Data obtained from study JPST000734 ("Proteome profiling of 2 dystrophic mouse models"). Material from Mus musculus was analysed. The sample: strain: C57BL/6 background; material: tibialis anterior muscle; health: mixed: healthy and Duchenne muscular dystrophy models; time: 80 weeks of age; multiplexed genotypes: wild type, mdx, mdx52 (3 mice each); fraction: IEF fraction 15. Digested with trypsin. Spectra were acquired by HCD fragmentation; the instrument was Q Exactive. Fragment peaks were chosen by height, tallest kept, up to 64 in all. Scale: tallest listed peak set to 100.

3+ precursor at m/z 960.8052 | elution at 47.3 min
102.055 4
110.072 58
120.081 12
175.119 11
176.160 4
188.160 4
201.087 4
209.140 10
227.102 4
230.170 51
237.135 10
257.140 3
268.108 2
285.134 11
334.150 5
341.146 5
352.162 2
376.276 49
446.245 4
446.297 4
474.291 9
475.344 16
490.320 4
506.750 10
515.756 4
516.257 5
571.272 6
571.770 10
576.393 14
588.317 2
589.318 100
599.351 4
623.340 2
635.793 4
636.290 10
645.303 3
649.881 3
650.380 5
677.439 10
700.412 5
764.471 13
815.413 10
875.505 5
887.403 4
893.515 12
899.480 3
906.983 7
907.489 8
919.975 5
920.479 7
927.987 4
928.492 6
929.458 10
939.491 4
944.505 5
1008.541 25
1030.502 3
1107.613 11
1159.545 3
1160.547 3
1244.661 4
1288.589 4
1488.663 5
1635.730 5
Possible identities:
* [TMT6plex]-PFDPENTEEAEFHVDESTTVK[TMT6plex] with an M+1 precursor | 0.90
Molecular formula: C121[13C]8H193N27[15N]2O45
Theoretical neutral mass: 2878.3914 Da
Cleavages seen: 17 of 20
Measured neutral mass: 2879.394 Da (M+1 peak)
Marked peaks: 376.276 -> y1 | 475.344 -> y2 | 576.393 -> y3 | 677.439 -> y4 | 764.471 -> y5 | 893.515 -> y6 | 1008.541 -> y7 | 1107.613 -> y8 | 1244.661 -> y9 | 474.291 -> b2 | 589.318 -> b3 | 815.413 -> b5 | 929.458 -> b6 | 1030.502 -> b7 | 1159.545 -> b8 | 1288.589 -> b9 | 1488.663 -> b11 | 1635.730 -> b12 | 875.505 -> y6-18 | 446.297 -> a2 | 201.087 -> int(EA) | 209.140 -> int(HV-28) | 227.102 -> int(PE) | 237.135 -> int(HV) | 257.140 -> int(FH-28) | 285.134 -> int(FH) | 341.146 -> int(PEN) | 352.162 -> int(HVD) | 102.055 -> imm(E) | 110.072 -> imm(H) | 120.081 -> imm(F) | 230.170 -> intact tag | 1160.547 -> b8+i